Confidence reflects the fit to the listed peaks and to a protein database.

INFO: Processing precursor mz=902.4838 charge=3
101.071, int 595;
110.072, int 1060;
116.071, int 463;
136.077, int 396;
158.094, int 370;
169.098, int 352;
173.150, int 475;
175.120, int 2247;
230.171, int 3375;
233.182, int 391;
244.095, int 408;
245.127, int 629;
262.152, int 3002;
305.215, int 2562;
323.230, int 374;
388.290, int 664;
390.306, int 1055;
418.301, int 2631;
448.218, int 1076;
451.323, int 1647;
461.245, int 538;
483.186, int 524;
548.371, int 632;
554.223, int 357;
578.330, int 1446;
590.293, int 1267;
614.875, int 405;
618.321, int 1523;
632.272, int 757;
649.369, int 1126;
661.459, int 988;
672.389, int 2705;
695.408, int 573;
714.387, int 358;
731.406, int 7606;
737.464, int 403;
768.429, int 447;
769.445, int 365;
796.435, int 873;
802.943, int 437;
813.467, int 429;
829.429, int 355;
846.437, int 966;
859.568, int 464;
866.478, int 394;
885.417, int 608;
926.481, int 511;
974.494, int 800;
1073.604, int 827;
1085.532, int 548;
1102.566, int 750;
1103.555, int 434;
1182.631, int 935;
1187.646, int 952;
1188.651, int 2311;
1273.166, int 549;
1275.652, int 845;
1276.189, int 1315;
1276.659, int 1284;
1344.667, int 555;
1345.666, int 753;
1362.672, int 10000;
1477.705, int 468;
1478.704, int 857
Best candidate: [+304.2071]-LC[+57.0215]AFK[+304.2071]DPYQQDLGIGESR, probability 0.99
PTMs: a TMTpro tag on the N-terminus, carbamidomethylation on C2 and a TMTpro tag on K5
Molecular formula: C107[13C]14H191N27[15N]4O36S
Bonds covered: 13 of 17
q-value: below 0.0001
Order not fixed by the main ion series: P7-Q9, G13-I14, G15-E16
Fragment assignments:
101.071  immonium Q
136.077  immonium Y
158.094  y(1)-NH3
175.120  y(1)
244.095  internal QD
245.127  y(2)-NH3
262.152  y(2)
305.215  intact tag
390.306  a(1)
418.301  b(1)
448.218  y(4)
578.330  b(2)
614.875  b(5)(2+)
618.321  y(6)
632.272  internal PYQQD
649.369  b(3)
672.389  b(6)(2+)
695.408  internal FK[+304.2071]D
714.387  y(7)-NH3
731.406  y(7)
796.435  b(4)
846.437  y(8)
866.478  b(9)(2+)
974.494  y(9)
1085.532  y(10)-NH3
1344.667  y(12)-H2O
1345.666  y(12)-H2O M+1
1362.672  y(12)
1477.705  y(13)

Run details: Sample origin: Mus musculus. Conditions of this sample: material: medial prefrontal cortex. Proteolytic enzyme: trypsin. Spectra were acquired on Orbitrap Fusion Lumos.